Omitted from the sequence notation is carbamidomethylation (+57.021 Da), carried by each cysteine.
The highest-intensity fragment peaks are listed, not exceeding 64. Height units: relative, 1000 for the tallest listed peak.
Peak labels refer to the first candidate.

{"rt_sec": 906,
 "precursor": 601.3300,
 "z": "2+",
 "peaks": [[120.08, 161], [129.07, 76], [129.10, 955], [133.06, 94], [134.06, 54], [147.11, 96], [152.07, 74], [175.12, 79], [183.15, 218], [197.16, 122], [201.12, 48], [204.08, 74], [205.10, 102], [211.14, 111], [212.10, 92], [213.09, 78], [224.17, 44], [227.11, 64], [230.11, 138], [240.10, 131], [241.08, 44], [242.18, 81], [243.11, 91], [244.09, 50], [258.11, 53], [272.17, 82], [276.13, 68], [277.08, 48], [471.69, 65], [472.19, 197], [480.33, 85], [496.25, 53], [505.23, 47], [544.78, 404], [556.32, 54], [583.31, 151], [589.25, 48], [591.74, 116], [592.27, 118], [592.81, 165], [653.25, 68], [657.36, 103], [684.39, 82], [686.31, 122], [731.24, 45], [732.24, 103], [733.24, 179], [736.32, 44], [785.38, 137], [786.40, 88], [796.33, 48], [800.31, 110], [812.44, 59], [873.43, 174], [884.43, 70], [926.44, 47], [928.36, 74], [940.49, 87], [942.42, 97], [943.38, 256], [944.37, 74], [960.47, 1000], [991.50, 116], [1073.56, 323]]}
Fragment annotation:
mz,ion
175.12,y1 +R
272.17,y2 +P
556.32,y5 +GNL
657.36,y6 +T
786.40,y7 +E
873.43,y8 +S
960.47,y9 +S
1073.56,y10 +I
242.18,b2 +KI
224.17,b2-H2O
592.81,precursor-NH3^2
Peptide: KISSETGNLPR, 0.99
Mods: none; Elemental formula: C50H88N16O18; Calculated mass: 1200.6463 Da; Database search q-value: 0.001; Protein's organism: Caenorhabditis elegans; Neutral mass: 1200.645 Da; Order not shown by the fragments: G7-L9

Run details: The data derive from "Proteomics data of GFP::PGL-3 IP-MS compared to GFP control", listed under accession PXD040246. Source species: Caenorhabditis elegans. Sample details: material: embryos; treatment: heat stress (26 °C); extract: GFP-Trap immunoprecipitation. Proteins were proteolysed with trypsin. The fragmentation method was HCD, and the measurements were made on Orbitrap Exploris 480.